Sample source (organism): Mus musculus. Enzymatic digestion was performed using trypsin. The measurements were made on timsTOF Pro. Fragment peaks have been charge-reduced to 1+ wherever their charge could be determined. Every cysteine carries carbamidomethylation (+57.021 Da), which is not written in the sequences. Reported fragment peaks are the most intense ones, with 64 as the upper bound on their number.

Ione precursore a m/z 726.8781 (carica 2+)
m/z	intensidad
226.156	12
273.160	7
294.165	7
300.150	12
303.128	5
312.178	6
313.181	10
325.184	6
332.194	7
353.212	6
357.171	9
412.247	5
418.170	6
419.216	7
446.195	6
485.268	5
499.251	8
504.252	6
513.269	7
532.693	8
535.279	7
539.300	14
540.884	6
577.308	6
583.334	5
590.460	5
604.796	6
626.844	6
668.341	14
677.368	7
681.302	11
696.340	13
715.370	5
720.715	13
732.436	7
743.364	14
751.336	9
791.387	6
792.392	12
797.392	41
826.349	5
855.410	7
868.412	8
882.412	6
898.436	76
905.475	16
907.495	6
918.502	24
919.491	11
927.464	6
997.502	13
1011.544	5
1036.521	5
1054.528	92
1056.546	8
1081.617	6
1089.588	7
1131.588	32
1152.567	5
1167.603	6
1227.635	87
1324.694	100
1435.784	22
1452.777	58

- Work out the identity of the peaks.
  312.178 = y2, 539.300 = y4, 668.341 = y5, 797.392 = y6, 898.436 = y7, 997.502 = y8, 499.251 = y8 2+, 1054.528 = y9, 577.308 = y10 2+, 300.150 = b3, 294.165 = y2-H2O, 1036.521 = y9-H2O

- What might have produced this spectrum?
  EGIVGVTEEQVHR (0.99)

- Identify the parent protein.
  SUN domain-containing protein 2 (Sun2, Q8BJS4), residues 532 to 544 (not unique: other genes encoding it, 1).

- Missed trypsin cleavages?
  The peptide contains none.

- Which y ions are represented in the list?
  y2, y4, y5, y6, y7, y8, y9 and y10.